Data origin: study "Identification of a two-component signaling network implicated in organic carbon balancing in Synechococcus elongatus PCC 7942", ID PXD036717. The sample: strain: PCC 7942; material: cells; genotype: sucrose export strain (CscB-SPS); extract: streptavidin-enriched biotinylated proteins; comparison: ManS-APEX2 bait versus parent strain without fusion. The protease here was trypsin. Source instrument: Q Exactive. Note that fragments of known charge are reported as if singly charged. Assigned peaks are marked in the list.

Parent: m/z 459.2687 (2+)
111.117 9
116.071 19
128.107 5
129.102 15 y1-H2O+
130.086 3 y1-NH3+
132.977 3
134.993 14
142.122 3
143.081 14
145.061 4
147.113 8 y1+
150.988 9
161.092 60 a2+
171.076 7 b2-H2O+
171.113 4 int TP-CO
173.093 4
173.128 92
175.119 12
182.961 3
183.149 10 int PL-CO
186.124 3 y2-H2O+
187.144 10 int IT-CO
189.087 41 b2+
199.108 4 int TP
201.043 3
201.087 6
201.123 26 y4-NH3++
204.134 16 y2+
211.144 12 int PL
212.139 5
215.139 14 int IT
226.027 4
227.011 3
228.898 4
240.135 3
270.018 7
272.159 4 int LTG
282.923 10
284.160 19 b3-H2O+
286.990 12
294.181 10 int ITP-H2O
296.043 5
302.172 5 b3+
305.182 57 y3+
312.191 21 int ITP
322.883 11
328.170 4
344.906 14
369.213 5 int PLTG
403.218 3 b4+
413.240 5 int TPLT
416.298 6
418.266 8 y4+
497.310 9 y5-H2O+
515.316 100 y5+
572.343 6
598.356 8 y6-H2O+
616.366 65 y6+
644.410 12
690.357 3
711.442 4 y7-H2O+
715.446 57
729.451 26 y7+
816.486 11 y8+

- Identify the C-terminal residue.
  Lysine, written K.

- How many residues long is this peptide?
  Residue count: 9.

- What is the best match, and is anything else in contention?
  #1 TSITPLTGK	very strong

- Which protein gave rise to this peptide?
  Transcriptional regulator AbrB (Synpcc7942_1969, Q31LS0), residues 2 to 10.

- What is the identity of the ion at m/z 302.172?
  The identity of the m/z 302.172 peak is b3+: the first 3 residues (TSI), charge 1+.

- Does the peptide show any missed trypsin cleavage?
  Missed sites: 0.